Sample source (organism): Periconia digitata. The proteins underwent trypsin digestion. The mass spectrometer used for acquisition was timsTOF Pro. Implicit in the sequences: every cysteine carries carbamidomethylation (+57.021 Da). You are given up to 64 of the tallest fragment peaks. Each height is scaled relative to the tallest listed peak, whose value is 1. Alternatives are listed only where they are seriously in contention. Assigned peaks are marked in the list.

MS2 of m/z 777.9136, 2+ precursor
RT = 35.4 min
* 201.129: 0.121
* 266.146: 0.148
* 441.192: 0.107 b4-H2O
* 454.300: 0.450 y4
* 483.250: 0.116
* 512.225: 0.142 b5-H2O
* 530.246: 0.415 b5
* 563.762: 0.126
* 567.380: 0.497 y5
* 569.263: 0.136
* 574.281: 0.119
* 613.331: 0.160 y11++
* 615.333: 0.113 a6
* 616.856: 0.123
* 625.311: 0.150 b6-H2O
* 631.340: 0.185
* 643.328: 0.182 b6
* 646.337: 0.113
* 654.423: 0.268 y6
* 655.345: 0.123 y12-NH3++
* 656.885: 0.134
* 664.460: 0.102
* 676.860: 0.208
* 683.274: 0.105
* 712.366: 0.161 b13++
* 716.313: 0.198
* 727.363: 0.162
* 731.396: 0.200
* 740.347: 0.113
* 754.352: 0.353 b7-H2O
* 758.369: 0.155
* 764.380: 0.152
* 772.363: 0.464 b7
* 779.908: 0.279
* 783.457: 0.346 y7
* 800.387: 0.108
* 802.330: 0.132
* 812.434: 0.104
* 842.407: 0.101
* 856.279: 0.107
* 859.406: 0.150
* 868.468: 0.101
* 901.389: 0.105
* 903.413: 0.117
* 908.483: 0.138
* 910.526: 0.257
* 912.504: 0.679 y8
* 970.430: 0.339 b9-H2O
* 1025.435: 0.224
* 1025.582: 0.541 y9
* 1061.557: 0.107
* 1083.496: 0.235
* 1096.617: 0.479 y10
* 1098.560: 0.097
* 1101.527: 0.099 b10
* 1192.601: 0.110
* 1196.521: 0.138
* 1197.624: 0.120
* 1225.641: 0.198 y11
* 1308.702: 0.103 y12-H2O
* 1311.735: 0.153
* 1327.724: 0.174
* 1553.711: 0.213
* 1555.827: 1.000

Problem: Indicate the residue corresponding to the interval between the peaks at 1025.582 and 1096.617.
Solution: The residue mass of alanine (A) is 71.037, which matches the gap of 71.035.

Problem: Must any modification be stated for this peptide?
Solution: None.

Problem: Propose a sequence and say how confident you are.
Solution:
* EVTEALEESLPKPL: 99%